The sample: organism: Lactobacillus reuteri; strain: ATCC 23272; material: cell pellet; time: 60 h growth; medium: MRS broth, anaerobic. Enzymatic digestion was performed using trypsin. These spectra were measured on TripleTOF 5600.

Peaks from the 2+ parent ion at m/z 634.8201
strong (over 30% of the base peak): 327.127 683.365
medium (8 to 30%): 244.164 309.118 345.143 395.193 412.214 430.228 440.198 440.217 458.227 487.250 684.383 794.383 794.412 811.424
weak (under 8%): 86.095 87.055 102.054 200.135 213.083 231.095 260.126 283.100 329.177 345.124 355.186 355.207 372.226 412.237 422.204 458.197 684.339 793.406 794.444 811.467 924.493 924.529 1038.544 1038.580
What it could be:
1) ETNIQPVDQPK - 0.99
Modified residues: none
Formula: C54H89N15O20
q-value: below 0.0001
Measured neutral mass: 1267.626 Da
Marked peaks: immonium L/I = 86.095 | immonium N = 87.055 | a_1 = 102.054 | b_2-H2O = 213.083 | b_2 = 231.095 | y_2 = 244.164 | b_3-H2O = 327.127 | internal TNI = 329.177 | b_3 = 345.143 | y_3-NH3 = 355.207 | y_3 = 372.226 | a_4 = 430.228 | b_4-H2O = 440.217 | b_4 = 458.227 | y_4 = 487.250 | y_6 = 683.365 | y_7-H2O = 793.406 | y_7-NH3 = 794.412 | y_7 = 811.424 | y_8 = 924.529 | y_9 = 1038.544